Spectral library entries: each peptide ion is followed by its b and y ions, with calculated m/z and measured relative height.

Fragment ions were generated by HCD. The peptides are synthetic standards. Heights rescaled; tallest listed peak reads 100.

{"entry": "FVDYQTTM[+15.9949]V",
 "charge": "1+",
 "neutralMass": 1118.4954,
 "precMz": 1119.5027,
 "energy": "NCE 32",
 "peak_list": [[247.144,34,"b2"],[265.122,42,"y2"],[362.171,100,"b3"],[366.169,21,"y3"],[467.217,10,"y4"],[525.234,16,"b4"],[595.276,8,"y5"],[653.293,17,"b5"],[754.341,9,"b6"],[855.388,4,"b7"]]}

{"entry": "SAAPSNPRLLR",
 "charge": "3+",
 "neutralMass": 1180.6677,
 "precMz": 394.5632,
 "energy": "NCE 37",
 "peak_list": [[159.076,77,"b2"],[175.119,56,"y1"],[230.114,5,"b3"],[288.203,6,"y2"],[327.724,15,"y5^2+"],[384.746,9,"y6^2+"],[401.287,7,"y3"],[428.262,49,"y7^2+"],[476.788,100,"y8^2+"],[504.285,1,"b10^2+"],[512.307,43,"y9^2+"],[547.825,7,"y10^2+"],[654.441,4,"y5"],[768.484,2,"y6"],[855.516,5,"y7"]]}

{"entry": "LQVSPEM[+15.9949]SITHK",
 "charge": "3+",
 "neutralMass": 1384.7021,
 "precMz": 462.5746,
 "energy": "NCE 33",
 "peak_list": [[147.113,18,"y1"],[242.150,31,"b2"],[284.172,11,"y2"],[341.218,5,"b3"],[385.219,10,"y3"],[431.210,6,"y7^2+"],[479.737,100,"y8^2+"],[523.253,65,"y9^2+"],[572.787,9,"y10^2+"],[585.336,12,"y5"],[732.371,12,"y6"],[861.413,9,"y7"],[958.466,19,"y8"],[1045.498,9,"y9"]]}

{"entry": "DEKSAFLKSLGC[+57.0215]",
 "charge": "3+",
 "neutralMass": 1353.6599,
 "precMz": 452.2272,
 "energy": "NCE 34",
 "peak_list": [[179.048,100,"y1"],[236.070,26,"y2"],[245.077,6,"b2"],[349.154,4,"y3"],[373.172,4,"b3"],[436.186,4,"y4"],[448.239,2,"y8^2+"],[460.204,6,"b4"],[503.764,3,"b9^2+"],[531.241,14,"b5"],[560.306,3,"b10^2+"],[564.281,27,"y5"],[677.365,13,"y6"],[678.309,10,"b6"],[791.393,7,"b7"]]}